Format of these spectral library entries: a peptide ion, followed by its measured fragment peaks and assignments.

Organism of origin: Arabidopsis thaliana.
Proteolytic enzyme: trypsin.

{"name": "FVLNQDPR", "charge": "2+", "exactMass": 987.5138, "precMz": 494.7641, "mz": [140.525,147.113,161.093,175.119,187.071,189.697,213.107,219.149,233.893,244.094,247.143,255.144,272.171,300.156,315.207,319.110,332.194,358.134,496.715,515.259,525.225,553.742,557.735,561.752,566.744,573.343,575.749,616.285,629.299,742.383,782.999,821.433], "ab": [1,2,4,11,7,2,2,46,2,2,16,5,100,5,4,6,5,5,11,6,18,7,4,4,36,5,9,5,17,50,4,4], "label": ["","","","y1","","","","a2","","internal QD","b2","y2-NH3","y2","","","","","internal NQD","","y4","","","","","","","","","y5","y6","",""]}
Match confidence: very high

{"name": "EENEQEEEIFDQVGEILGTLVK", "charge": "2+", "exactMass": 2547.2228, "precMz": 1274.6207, "mz": [147.112,175.118,226.082,227.102,228.133,240.096,241.082,244.091,246.182,258.108,259.089,352.111,355.124,359.264,369.138,370.125,372.151,373.135,387.150,388.134,456.173,460.312,481.149,484.168,501.193,502.175,517.332,546.952,585.337,594.212,599.302,612.224,613.208,630.241,630.418,728.701,730.309,741.266,742.258,743.500,759.279,778.650,799.414,870.300,888.320,929.565,943.480,999.346,1017.362,1028.636,1058.509,1112.432,1130.448,1156.691,1187.546,1211.570,1271.723,1287.916,1300.646,1400.753,1418.786,1531.865,1660.902,1918.991], "ab": [2,2,1,3,2,2,4,6,3,3,6,2,11,9,2,3,2,3,3,2,2,6,2,13,8,2,21,2,2,3,2,11,6,10,21,2,2,15,3,12,10,2,3,5,11,47,38,9,18,18,14,9,12,18,5,3,37,2,10,3,100,36,20,33], "label": ["y1","","internal EN-H2O","","internal QV","internal EQ-H2O","b2-H2O","internal EN","y2","internal EQ","b2","","b3-H2O","y3","internal EQE-H2O","internal EEE-H2O","internal NEQ","b3","internal EQE","internal EEE","","y4","","b4-H2O","internal ENEQ","b4","y5","","","","","b5-H2O","b5-NH3","b5","y6","","","b6-H2O","b6-NH3","y7","b6","","","b7-H2O","b7","y9","","b8-H2O","b8","y10","","b9-H2O","b9","y11","","","y12","","","","y13","y14","y15","y17"]}
Match confidence: very high

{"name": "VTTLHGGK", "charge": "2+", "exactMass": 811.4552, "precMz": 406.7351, "mz": [141.065,147.113,155.118,157.097,173.126,175.113,182.884,183.113,185.092,195.088,196.883,201.123,203.102,204.135,216.889,252.108,261.155,270.119,284.161,285.684,292.865,294.860,297.672,306.677,310.875,312.871,330.678,330.882,334.113,334.185,339.189,352.199,357.200,362.191,367.192,369.199,378.870,380.202,388.724,388.843,395.538,398.214,400.211,409.219,425.251,453.245,465.258,482.285,484.251,492.256,498.772,511.298,511.770,527.287,574.288,593.315,594.335,611.326,612.345,660.341,677.370,695.379,713.393,723.379], "ab": [4,7,2,5,34,16,7,6,10,8,3,18,8,2,9,2,16,6,7,9,13,19,4,5,5,58,6,7,3,6,6,10,22,2,2,17,5,11,6,14,2,51,7,4,3,7,2,21,3,2,5,21,2,12,3,8,5,34,100,6,6,9,93,6], "label": ["","y1","","","a2","","","b2-H2O","internal TT-H2O","internal HG","","b2","internal TT","y2","","internal HGG","y3","","b3-H2O","","","","y6-H2O^2+","y6^2+","","","","","","internal TLH-H2O","","internal TLH","y7^2+","","","","","y4-H2O","","","","y4","","internal TLHG","","internal TTLH","","","","","","y5","","","","","y6-H2O","","y6","","","y7-H2O","y7",""]}
Match confidence: very high

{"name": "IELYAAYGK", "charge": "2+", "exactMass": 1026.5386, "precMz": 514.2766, "mz": [142.708,143.118,146.894,147.044,147.113,149.023,180.228,181.707,202.107,204.134,205.483,215.139,240.135,243.131,249.158,282.984,283.801,284.185,299.067,306.145,310.086,348.191,364.451,367.198,384.736,413.736,419.228,420.948,438.236,485.284,509.274,582.206,621.244,625.295,672.332,686.397,692.310,745.163,773.433,785.420,914.458], "ab": [5,6,4,5,20,8,5,5,20,31,6,100,6,85,12,7,8,9,7,17,9,25,8,51,25,9,10,8,32,11,48,10,10,10,26,12,10,12,29,99,42], "label": ["","","","","y1","","","","","y2","","a2","","b2","","","","","","internal YAA","","internal LYA","","y3","","","internal LYAA","","y4","","y5","","","","y6","","","","","y7","y8"]}
Match confidence: very high